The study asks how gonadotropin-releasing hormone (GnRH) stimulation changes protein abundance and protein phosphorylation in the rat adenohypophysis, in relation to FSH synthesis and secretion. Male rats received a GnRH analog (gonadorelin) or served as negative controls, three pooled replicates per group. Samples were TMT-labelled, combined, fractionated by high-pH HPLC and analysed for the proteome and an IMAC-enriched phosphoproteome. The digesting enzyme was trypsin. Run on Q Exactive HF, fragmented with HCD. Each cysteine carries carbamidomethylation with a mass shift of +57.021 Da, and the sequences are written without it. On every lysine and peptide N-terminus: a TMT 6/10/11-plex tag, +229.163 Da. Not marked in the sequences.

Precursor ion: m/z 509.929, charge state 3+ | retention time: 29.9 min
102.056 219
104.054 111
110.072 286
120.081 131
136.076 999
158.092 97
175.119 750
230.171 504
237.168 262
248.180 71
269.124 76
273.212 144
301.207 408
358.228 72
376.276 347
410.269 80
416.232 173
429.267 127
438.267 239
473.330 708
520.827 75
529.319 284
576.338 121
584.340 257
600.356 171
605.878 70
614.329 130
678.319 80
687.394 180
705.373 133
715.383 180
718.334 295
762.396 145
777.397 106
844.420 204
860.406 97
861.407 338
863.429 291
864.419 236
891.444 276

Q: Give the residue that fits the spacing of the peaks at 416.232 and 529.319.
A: The two peaks differ by 113.087; this matches leucine or isoleucine (L/I), residue mass 113.084.

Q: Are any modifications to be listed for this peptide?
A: Yes, namely oxidation on M8.

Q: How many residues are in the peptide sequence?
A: Residue count: 11.

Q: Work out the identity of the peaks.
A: [(175.119, "y1 +R"), (678.319, "y5"), (416.232, "b2 +GE"), (529.319, "b3 +L"), (600.356, "b4 +A"), (687.394, "b5 +S"), (158.092, "y1-NH3"), (614.329, "y5-CH4SO"), (864.419, "y7-CH4SO"), (102.056, "E immonium"), (104.054, "M immonium"), (136.076, "Y immonium"), (230.171, "cleaved tag")]

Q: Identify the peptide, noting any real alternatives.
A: GELASYDM[Oxidation]QLR
Posterior probability: 99%
Competing matches: none in contention
Looks chimeric with: QAFEGEYPK (3+), giving y1 376.276, b2 429.267, y2 473.330, b3 576.338, b4 705.373, b5 762.396, b6 891.444